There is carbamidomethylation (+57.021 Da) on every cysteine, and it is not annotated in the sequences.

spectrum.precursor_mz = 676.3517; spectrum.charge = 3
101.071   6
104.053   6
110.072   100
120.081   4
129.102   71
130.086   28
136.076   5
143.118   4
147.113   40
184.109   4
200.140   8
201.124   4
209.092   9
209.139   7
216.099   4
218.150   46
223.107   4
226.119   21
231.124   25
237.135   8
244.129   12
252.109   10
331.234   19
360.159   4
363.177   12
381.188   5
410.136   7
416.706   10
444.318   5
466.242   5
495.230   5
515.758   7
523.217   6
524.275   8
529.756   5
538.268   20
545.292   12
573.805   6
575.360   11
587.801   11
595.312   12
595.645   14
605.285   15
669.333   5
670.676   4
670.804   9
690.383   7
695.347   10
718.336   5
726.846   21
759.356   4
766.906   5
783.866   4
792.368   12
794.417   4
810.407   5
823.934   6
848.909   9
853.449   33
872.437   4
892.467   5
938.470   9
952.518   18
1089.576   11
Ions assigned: y1 +K at 147.113, y2 +A at 218.150, y3 +L at 331.234, y4 +L at 444.318, y5 +M at 575.360, y6 +D at 690.383, y7 +Y at 853.449, y8 +V at 952.518, y9 +H at 1089.576, y9++ at 545.292, y13++ at 766.906, y14++ +N at 823.934, y15++ +H at 892.467, y15+++ at 595.312, b2 +DK at 244.129, b3 +H at 381.188, b4 +N at 495.230, b7 +TTL at 810.407, b8 +Q at 938.470, b9++ +H at 538.268, b10++ +V at 587.801, b11++ +Y at 669.333, b12++ +D at 726.846, b13++ +M at 792.368, b14++ +L at 848.909, y1-H2O at 129.102, y1-NH3 at 130.086, y2-H2O at 200.140, y2-NH3 at 201.124, b2-H2O at 226.119, b3-H2O at 363.177, b9-NH3++ at 529.756, b12-NH3++ at 718.336, p-NH3+++ at 670.676, internal-HV-CO at 209.139, internal-NT at 216.099, internal-HV at 237.135, internal-HN at 252.109, internal-DML at 360.159, internal-YDM at 410.136, Q immonium at 101.071, M immonium at 104.053, H immonium at 110.072, Y immonium at 136.076, y15+++ M+1 at 595.645
Proposed peptide: DKHNTTLQHVYDMLLAK (firm, 99%)
Modified residues: none
Formula: C89H143N25O27S
Theoretical neutral mass: 2026.0306 Da
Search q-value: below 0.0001
Protein match: Flagellar associated protein (CHLRE_14g614850v5, A0A2K3CXH6)
Observed mass: 2026.033 Da
Residues the ladder does not order: D1-K2, T5-L7

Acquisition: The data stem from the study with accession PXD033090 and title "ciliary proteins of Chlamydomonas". Derived from Chlamydomonas reinhardtii. Conditions of this sample: strain: 21gr (CC-1690, mt+); genotype: wild type; material: cilia. For digestion, trypsin was used. Fragment spectra were generated by HCD and measured on Q Exactive HF.